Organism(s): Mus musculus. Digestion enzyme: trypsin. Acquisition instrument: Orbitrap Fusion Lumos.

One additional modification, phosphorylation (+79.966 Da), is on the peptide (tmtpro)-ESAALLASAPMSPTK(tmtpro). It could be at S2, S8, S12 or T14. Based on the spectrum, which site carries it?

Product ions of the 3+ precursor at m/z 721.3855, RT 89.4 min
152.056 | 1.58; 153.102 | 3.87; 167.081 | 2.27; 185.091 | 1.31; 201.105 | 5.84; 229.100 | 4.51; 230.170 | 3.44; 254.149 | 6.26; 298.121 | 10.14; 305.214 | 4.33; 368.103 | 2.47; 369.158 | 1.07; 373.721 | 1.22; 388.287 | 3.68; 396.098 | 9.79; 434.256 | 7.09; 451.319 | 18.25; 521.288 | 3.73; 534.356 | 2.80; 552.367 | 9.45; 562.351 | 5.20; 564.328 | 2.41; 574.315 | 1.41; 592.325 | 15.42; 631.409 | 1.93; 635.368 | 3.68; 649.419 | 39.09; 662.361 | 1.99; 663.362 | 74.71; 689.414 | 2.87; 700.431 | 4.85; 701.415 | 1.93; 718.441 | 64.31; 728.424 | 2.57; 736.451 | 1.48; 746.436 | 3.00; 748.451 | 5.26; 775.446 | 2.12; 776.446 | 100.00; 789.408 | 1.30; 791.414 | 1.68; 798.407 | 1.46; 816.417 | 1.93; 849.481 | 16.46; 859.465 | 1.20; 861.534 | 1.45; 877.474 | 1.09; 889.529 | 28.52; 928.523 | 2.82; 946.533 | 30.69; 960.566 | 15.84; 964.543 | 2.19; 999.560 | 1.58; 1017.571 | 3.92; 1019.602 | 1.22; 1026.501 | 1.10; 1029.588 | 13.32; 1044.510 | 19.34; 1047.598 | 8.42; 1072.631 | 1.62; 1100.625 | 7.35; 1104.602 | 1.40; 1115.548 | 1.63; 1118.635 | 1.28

The site turns out to be S12: (tmtpro)-ESAALLASAPMS(ph)PTK(tmtpro). There is a fit between y(2)+ at 552.367 and y(3)+ at 649.419 and S12, and none between y(2)+ at 552.367 and y(3)+ at 649.419 and T14. ion(s): y(4)+ at 816.417, y(6)+ at 1044.510 and b(8)+ at 1047.598 | fits: S12 | does not fit: S8. A fit to b(4)+ at 663.362, b(5)+ at 776.446 and b(6)+ at 889.529 is obtained with S12 and not with S2.

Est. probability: 99%
Identified fragments: 201.105 PM-CO internal, 229.100 PM internal, 305.214 intact tag, 396.098 PMS(ph) internal, 434.256 b(1)+, 451.319 y(1)+, 521.288 b(2)+, 534.356 y(2)-H2O+, 552.367 y(2)+, 564.328 a(3)+, 574.315 b(3)-H2O+, 592.325 b(3)+, 631.409 y(3)-H2O+, 635.368 a(4)+, 649.419 y(3)+, 663.362 b(4)+, 718.441 y(4)-H3PO4+, 748.451 a(5)+, 776.446 b(5)+, 798.407 y(4)-H2O+, 816.417 y(4)+, 849.481 y(5)-H3PO4+, 861.534 a(6)+, 889.529 b(6)+, 946.533 y(6)-H3PO4+, 960.566 b(7)+, 1017.571 y(7)-H3PO4+, 1019.602 a(8)+, 1026.501 y(6)-H2O+, 1029.588 b(8)-H2O+, 1044.510 y(6)+, 1047.598 b(8)+, 1100.625 b(9)-H2O+, 1104.602 y(8)-H3PO4+, 1115.548 y(7)+, 1118.635 b(9)+